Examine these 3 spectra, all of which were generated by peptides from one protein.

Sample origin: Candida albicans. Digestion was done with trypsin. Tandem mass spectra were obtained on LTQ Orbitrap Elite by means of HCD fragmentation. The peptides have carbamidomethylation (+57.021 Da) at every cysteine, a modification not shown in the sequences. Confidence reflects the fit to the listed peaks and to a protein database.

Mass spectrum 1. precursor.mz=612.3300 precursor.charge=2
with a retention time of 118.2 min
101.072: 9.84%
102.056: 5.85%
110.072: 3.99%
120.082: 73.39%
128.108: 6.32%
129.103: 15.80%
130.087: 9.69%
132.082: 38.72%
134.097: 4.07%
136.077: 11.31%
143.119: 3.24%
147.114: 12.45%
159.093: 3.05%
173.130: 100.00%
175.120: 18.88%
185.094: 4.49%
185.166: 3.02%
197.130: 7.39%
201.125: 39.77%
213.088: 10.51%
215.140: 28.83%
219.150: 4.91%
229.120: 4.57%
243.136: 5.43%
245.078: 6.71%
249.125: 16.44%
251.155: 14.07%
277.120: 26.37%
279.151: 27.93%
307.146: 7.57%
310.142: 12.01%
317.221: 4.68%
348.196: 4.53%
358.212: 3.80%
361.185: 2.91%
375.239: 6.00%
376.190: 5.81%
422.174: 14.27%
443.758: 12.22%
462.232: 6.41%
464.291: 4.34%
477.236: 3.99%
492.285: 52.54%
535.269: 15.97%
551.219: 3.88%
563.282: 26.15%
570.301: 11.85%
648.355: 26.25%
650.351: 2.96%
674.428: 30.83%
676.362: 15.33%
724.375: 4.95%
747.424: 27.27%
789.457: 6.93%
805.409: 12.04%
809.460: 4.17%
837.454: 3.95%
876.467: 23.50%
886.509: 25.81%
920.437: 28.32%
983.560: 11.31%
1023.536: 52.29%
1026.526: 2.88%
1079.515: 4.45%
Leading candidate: TVFEVLCSIR (prob. 0.99)
Fragment matches: E immonium 102.056, F immonium 120.082, a2 173.130, y1 175.120, b2 201.125, b3 348.196, y3-NH3 358.212, y3 375.239, int. VFE 376.190, b4 477.236, y4 535.269, y5 648.355, y6 747.424, y7 876.467, y8 1023.536

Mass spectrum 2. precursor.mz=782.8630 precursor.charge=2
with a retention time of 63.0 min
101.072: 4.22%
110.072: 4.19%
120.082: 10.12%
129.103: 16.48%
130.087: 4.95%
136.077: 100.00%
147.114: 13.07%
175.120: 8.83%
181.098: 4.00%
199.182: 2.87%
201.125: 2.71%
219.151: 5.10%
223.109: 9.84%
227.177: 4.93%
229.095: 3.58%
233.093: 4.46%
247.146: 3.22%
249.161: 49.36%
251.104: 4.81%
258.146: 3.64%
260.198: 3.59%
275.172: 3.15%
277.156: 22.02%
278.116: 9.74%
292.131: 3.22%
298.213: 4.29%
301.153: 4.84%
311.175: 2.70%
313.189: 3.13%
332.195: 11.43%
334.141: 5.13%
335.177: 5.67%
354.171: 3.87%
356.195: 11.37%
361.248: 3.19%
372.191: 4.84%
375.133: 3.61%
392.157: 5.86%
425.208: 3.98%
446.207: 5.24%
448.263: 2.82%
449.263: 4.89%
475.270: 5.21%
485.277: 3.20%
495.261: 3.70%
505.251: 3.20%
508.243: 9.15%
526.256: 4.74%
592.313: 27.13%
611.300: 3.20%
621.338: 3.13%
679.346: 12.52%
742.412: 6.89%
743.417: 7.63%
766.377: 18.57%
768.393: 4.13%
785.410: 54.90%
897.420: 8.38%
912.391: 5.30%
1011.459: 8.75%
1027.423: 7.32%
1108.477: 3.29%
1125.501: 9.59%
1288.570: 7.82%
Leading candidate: YLYNNMSSPYGQK (prob. 0.99)
Fragment matches: Q immonium 101.072, y1-H2O 129.103, y1-NH3 130.087, Y immonium 136.077, y1 147.114, int. NN 229.095, a2 249.161, y2-NH3 258.146, y2 275.172, b2 277.156, int. YN 278.116, y3 332.195, int. YNN 392.157, int. PYGQ 446.207, y4 495.261, y5 592.313, y6 679.346, y7 766.377, y8 897.420, y9 1011.459, y10-NH3 1108.477, y10 1125.501, y11 1288.570

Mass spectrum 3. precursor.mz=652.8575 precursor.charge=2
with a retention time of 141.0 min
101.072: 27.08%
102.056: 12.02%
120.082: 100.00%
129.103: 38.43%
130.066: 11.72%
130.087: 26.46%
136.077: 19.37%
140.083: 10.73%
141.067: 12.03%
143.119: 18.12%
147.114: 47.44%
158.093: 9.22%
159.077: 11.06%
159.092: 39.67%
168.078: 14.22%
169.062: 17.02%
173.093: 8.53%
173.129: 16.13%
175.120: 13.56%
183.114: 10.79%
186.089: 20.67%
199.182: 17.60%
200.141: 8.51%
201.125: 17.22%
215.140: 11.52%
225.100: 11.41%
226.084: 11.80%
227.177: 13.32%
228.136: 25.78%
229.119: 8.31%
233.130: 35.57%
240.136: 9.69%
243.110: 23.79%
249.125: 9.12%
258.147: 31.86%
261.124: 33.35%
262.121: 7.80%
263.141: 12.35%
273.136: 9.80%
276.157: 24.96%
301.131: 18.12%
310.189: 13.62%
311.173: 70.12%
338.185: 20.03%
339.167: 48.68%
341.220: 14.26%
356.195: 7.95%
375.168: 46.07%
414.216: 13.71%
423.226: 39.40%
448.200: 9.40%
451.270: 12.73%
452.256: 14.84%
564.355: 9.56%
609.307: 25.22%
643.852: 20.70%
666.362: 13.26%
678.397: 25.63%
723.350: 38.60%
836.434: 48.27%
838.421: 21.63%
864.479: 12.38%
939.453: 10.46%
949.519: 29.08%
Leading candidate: QGGLLLNWFEK (prob. 0.99)
Fragment matches: a1 101.072, E immonium 102.056, F immonium 120.082, y1-H2O 129.103, y1-NH3 130.087, y1 147.114, a2 158.093, W immonium 159.092, b2-H2O 168.078, b2-NH3 169.062, b2 186.089, int. LL-CO 199.182, int. LN-CO 200.141, b3-H2O 225.100, b3-NH3 226.084, int. LL 227.177, int. LN 228.136, b3 243.110, y2-H2O 258.147, int. NW-CO 273.136, y2 276.157, int. NW 301.131, b4-H2O 338.185, b4-NH3 339.167, int. LLN 341.220, b4 356.195, int. LNW 414.216, y3 423.226, int. NWF 448.200, b5-H2O 451.270, b5-NH3 452.256, b6-H2O 564.355, y4 609.307, prec-H2O(2+) 643.852, b7-H2O 678.397, y5 723.350, y6 836.434, b8-H2O 864.479, y7 949.519

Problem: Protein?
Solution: Actin-related protein 2/3 complex subunit 5 (ARC15, Q59RN2).

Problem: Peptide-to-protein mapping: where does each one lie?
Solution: TVFEVLCSIR (80-89), YLYNNMSSPYGQK (115-127), QGGLLLNWFEK (128-138).

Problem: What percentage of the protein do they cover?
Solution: 34 of 158 residues covered (22%).